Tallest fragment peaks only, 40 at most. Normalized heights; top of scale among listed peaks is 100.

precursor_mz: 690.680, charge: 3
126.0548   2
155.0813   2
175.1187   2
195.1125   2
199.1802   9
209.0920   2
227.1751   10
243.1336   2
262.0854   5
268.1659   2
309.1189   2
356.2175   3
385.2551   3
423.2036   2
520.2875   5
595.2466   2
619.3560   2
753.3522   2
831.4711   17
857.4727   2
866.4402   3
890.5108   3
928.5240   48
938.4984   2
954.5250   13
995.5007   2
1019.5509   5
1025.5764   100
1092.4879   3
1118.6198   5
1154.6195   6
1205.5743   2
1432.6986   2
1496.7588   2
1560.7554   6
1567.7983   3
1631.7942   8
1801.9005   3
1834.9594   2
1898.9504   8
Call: GNPGLAGAGAVLHAGDGSM(+15.99)VFR
Chance of being right: 90%
Chemical formula: C88H140N28O28S | Calculated monoisotopic mass: 2069.0113 Da | Cleavages seen: 8 of 21 | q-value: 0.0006 | Observed mass: 2069.018 Da | Order not fixed by the main ion series: G1-N2, G4-L5, G7-A8, G9-V11, H13-F21
Interpreted peaks: 175.12 is y1, 309.12 is b4-17, 1092.49 is y10, 1205.57 is y11, 1432.70 is y14, 1496.76 is y16-64, 1560.76 is y16, 1567.80 is y17-64, 1631.79 is y17, 1801.90 is y19, 1834.96 is y20-64, 1898.95 is y20

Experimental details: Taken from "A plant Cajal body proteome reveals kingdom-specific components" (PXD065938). The sample was sourced from Nicotiana benthamiana. The sample: material: leaf nuclear fractions and isolated Cajal bodies; extract: fluorescence-activated sorted nuclei and particles, crosslink reversed; method: label-free, Orbitrap Exploris 480, top20 HCD; pooled peak list. Cleaved with trypsin. Charge deconvolution was applied to those fragments whose charge was readable.